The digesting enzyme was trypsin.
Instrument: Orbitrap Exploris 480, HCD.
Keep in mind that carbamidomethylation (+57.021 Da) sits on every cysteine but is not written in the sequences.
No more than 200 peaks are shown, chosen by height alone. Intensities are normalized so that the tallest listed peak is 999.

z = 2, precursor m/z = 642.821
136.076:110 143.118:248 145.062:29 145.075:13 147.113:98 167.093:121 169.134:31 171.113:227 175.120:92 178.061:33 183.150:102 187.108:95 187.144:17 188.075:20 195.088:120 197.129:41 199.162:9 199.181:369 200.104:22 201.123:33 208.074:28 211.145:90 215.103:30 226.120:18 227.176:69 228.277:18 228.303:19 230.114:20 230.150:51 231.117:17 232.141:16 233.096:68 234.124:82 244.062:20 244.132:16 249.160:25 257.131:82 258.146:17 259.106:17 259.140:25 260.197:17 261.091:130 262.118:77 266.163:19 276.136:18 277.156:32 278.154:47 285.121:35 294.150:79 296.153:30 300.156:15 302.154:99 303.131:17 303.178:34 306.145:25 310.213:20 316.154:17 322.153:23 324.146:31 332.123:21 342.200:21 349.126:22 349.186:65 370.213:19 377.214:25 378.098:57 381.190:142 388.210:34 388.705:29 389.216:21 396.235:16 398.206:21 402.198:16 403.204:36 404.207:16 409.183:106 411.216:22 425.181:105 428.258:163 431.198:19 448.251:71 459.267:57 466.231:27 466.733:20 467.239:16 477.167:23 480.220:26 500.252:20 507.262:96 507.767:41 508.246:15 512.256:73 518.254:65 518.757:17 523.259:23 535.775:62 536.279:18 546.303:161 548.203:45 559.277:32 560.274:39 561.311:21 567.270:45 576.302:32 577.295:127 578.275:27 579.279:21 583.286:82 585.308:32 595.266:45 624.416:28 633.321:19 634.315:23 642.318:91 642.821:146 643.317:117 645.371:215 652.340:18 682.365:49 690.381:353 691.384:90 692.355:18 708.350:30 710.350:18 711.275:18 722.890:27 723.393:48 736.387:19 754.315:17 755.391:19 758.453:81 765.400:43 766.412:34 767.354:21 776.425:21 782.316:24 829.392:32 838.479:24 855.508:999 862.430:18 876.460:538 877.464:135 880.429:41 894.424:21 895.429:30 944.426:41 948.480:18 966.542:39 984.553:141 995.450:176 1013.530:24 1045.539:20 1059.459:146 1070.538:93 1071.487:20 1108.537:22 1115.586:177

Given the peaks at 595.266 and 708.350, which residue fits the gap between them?
The spacing of 113.084 matches leucine or isoleucine (L/I), whose residue mass is 113.084.

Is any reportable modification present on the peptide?
No.

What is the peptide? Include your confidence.
DVGHWLEATTR, firm

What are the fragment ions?
175.120 y1+, 187.108 a2+, 215.103 b2+, 244.132 a3+, 259.140 y2-NH3+, 377.214 y3+, 381.190 a4+, 409.183 b4+, 448.251 y4+, 500.252 int(WLEA), 507.262 y8++, 507.767 y8++ M+1, 535.775 y9++, 536.279 y9++ M+1, 559.277 y5-H2O+, 560.274 y5-NH3+, 567.270 a5+, 576.302 y10-H2O++, 577.295 y5+, 585.308 y10++, 595.266 b5+, 634.315 precursor-NH3++, 642.821 precursor++, 643.317 precursor++ M+1, 690.381 y6+, 691.384 y6+ M+1, 708.350 b6+, 876.460 y7+, 877.464 y7+ M+1, 1013.530 y8+, 1070.538 y9+
Probably co-isolated: LIDDM(ox)VAYAMK, 2+, precursor 643.31. Ions: 147.113 y1+, 227.176 b2+, 278.154 y2+, 342.200 b3+, 512.256 y4+, 682.365 y6+, 829.392 y7+, 944.426 y8+